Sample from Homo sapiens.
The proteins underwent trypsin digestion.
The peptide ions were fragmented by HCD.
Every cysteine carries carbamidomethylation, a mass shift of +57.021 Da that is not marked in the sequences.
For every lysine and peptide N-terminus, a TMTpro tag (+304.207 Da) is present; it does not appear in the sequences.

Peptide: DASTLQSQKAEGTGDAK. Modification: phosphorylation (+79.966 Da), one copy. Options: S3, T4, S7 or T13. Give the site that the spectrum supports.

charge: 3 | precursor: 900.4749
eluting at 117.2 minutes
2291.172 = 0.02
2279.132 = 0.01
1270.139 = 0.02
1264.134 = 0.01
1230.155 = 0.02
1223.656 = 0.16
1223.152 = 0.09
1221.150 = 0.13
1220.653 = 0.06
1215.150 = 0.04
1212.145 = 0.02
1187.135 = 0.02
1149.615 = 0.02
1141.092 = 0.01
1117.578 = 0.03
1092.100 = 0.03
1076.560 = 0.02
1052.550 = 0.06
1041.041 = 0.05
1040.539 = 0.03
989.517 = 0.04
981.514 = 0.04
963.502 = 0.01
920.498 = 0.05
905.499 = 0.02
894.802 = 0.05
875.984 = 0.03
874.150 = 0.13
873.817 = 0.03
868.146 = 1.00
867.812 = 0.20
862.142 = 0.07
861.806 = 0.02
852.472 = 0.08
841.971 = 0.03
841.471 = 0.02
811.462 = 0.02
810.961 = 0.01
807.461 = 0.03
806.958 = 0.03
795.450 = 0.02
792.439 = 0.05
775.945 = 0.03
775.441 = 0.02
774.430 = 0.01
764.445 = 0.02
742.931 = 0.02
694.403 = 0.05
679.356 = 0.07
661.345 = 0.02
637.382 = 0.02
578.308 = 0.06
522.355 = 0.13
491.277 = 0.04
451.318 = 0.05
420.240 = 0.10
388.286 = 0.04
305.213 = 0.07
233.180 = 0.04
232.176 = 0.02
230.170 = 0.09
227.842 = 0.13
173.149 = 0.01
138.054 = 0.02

The modification lies on S7, hence DASTLQS(ph)QKAEGTGDAK. The modification must be on S7, not on T4, to fit b4 at 679.356, b5 at 792.439 and b6 at 920.498. b3 at 578.308, b4 at 679.356 and b6 at 920.498 can be matched with the modification on S7, but not with it on S3. Modification at S7 explains y10^2 at 806.958, y6 at 852.472 and y7 at 981.514; modification at T13 does not.

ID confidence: almost certain
Peak labels:
mz,ion
305.213,tag ion
420.240,b1
451.318,y1
491.277,b2
522.355,y2
578.308,b3
637.382,y3
661.345,b4-18
679.356,b4
694.403,y4
742.931,y9^2
764.445,a5
774.430,b5-18
775.441,b9-98^2
775.945,b9-98^2 13C
792.439,b5
795.450,y5
806.958,y10^2
807.461,y10^2 13C
810.961,b10-98^2
811.462,b10-98^2 13C
841.471,y11-98^2
841.971,y11-98^2 13C
852.472,y6
867.812,prec-98^3
894.802,prec-17^3
905.499,y12-98^2
920.498,b6
963.502,y7-18
981.514,y7
989.517,b7-98
1040.539,b15-98^2
1041.041,b15-98^2 13C
1052.550,y8
1117.578,b8-98